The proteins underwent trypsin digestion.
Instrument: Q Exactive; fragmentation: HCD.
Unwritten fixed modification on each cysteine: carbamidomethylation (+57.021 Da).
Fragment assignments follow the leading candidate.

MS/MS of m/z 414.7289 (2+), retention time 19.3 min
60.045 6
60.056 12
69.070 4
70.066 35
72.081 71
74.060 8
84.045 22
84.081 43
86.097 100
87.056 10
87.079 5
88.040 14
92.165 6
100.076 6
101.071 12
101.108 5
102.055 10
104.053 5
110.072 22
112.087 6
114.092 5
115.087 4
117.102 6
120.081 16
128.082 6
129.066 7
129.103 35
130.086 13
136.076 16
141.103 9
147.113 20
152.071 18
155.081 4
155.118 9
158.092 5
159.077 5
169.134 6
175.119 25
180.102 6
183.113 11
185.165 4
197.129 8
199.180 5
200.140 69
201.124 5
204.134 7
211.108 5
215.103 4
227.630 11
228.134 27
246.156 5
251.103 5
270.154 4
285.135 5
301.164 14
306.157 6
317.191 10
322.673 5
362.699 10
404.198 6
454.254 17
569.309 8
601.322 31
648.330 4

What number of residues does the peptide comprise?
Residue count: 7.

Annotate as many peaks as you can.
y1 +R = 175.119; y2 +A = 246.156; y3 +A = 317.191; y4 +H = 454.254; y4++ = 227.630; y5 +F = 601.322; y5++ = 301.164; b2 +NI = 228.134; y1-NH3 = 158.092; b2-NH3 = 211.108; a1 = 87.056; a2 = 200.140; int FH = 285.135; immonium L/I = 86.097; immonium H = 110.072; immonium R-NH3 = 112.087; immonium F = 120.081

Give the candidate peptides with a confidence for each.
NIFHAAR 99%

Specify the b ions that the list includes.
b2.

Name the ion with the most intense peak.
Peak m/z 86.097 -> immonium L/I: the immonium ion of leucine or isoleucine.

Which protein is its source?
Atlastin-1 (Atl1, Q8BH66), residues 440 to 446.